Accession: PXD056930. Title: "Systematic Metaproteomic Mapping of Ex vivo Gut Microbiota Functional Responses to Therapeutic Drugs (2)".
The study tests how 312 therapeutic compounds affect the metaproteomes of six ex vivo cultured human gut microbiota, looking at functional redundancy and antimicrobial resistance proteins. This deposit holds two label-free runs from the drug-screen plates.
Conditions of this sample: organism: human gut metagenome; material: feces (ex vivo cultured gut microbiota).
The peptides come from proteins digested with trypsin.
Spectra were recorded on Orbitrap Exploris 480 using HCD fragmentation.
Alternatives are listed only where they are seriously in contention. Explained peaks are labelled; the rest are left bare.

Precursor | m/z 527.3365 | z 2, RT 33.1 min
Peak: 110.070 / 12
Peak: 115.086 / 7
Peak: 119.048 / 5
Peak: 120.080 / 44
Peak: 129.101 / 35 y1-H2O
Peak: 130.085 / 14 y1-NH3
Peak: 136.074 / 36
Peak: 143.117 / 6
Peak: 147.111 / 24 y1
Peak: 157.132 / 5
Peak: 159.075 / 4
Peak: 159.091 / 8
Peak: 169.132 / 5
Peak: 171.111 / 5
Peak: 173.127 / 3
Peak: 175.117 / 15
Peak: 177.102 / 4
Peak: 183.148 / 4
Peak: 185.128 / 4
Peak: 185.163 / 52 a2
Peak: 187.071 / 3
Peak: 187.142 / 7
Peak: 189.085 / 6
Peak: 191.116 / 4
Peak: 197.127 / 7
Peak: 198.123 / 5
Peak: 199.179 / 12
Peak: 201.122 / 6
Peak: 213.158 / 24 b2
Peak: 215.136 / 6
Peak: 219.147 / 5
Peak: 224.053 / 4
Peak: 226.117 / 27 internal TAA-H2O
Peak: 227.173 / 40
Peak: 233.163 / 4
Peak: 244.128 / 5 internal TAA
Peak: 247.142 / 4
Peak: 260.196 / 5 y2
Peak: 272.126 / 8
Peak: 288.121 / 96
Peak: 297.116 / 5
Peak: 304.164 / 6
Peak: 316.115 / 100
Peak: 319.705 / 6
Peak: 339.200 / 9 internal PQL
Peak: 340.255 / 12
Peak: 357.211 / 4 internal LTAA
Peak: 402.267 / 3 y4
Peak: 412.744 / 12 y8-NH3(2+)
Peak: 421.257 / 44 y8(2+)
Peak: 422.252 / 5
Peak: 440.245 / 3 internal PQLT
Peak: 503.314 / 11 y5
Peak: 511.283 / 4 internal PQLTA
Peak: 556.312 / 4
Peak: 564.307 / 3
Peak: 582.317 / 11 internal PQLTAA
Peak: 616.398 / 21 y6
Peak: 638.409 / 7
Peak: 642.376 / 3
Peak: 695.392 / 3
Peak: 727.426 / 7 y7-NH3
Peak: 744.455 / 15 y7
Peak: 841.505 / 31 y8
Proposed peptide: IVPQLTAALK (high)
Mods: none
Elemental formula: C49H88N12O13
Monoisotopic mass: 1052.6594 Da
Explained intensity: 40%
Bond coverage: 7 of 9
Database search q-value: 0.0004